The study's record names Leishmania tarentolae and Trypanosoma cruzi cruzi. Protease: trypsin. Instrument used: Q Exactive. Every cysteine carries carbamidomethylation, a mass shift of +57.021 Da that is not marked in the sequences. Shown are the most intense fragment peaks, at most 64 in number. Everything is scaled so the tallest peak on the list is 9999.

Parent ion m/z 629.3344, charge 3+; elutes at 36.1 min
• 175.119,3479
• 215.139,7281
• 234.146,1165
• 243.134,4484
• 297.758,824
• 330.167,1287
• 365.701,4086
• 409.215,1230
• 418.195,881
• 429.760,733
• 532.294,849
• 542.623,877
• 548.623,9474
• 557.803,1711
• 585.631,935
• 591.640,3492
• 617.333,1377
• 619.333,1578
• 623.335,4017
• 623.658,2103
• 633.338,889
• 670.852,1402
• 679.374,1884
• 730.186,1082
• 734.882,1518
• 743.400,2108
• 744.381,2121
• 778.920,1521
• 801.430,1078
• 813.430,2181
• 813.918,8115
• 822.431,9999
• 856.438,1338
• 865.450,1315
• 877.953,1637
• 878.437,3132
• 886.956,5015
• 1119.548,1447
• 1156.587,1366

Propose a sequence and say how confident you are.
LESAQSRPISSPTGSGRR (prob. 99%)

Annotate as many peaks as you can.
175.119 (y_1) | 532.294 (y_5) | 633.338 (y_6) | 365.701 (y_7^2+) | 409.215 (y_8^2+) | 557.803 (y_11^2+) | 679.374 (y_13^2+) | 743.400 (y_14^2+) | 778.920 (y_15^2+) | 822.431 (y_16^2+) | 548.623 (y_16^3+) | 886.956 (y_17^2+) | 591.640 (y_17^3+) | 243.134 (b_2) | 330.167 (b_3) | 1156.587 (b_11) | 856.438 (b_17^2+) | 670.852 (y_13-NH3^2+) | 734.882 (y_14-NH3^2+) | 813.430 (y_16-H2O^2+) | 813.918 (y_16-NH3^2+) | 877.953 (y_17-H2O^2+) | 878.437 (y_17-NH3^2+) | 215.139 (a_2) | 623.335 (precursor-H2O^3+) | 623.658 (precursor-NH3^3+)